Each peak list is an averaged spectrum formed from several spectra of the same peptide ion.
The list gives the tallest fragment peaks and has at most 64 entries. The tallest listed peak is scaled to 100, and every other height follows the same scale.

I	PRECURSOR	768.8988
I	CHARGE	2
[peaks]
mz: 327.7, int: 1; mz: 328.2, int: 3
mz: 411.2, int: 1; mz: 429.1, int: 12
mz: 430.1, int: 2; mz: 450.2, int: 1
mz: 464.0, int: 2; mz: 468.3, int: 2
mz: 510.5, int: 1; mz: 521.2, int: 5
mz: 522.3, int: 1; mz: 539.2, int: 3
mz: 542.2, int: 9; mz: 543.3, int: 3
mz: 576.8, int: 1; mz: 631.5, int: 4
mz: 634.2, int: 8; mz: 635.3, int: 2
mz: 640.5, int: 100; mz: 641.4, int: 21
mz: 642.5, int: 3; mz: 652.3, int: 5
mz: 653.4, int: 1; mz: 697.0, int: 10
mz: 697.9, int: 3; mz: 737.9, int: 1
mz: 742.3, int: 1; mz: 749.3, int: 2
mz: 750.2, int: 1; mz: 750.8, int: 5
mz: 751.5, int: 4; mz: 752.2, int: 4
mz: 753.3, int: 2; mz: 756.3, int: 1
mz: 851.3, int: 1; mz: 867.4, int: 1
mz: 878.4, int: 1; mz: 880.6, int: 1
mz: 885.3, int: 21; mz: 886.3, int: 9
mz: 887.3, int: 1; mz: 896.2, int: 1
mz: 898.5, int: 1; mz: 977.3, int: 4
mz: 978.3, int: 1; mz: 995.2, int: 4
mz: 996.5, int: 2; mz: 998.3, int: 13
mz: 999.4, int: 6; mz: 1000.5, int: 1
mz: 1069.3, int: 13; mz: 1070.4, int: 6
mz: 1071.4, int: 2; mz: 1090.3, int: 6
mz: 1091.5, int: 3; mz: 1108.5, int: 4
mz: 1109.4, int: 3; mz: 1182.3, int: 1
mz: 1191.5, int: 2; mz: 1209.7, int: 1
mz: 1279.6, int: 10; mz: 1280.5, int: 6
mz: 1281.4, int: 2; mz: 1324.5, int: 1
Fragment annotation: 328.2 [y3 +DGH] | 429.1 [y4 +T] | 542.2 [y5 +I] | 885.3 [y8 +DEV] | 998.3 [y9 +L] | 1069.3 [y10 +A] | 1279.6 [y12 +PI] | 640.5 [y12++] | 697.0 [y13++ +L] | 539.2 [b6] | 652.3 [b7 +L] | 1108.5 [b11] | 752.2 [y7-H2O] | 521.2 [b6-H2O] | 634.2 [b7-H2O] | 977.3 [b10-H2O] | 430.1 [y4 13C] | 522.3 [b6-H2O 13C] | 543.3 [y5 13C] | 653.4 [b7 13C] | 753.3 [y7-H2O 13C] | 886.3 [y8 13C] | 978.3 [b10-H2O 13C] | 999.4 [y9 13C] | 1070.4 [y10 13C] | 1109.4 [b11 13C] | 1280.5 [y12 13C]
First choice: GSLPIALDEVITDGH
P(correct): 0.99
Modifications: none
Theoretical neutral mass: 1535.7831 Da
Intensity explained: 74%
Bond coverage: 8 of 14
Protein: Bifunctional aldehyde-alcohol dehydrogenase AdhE (adhE, P0A9Q7)
Position in protein: 465-479
Organism: Escherichia coli
Residues the ladder does not order: G1-S2, P4-I5, D8-V10, D13-H15

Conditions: Sampled organism(s): Escherichia coli. MS/MS fragmentation: CID. Fragments were measured at unit resolution, so match them within 0.5 m/z.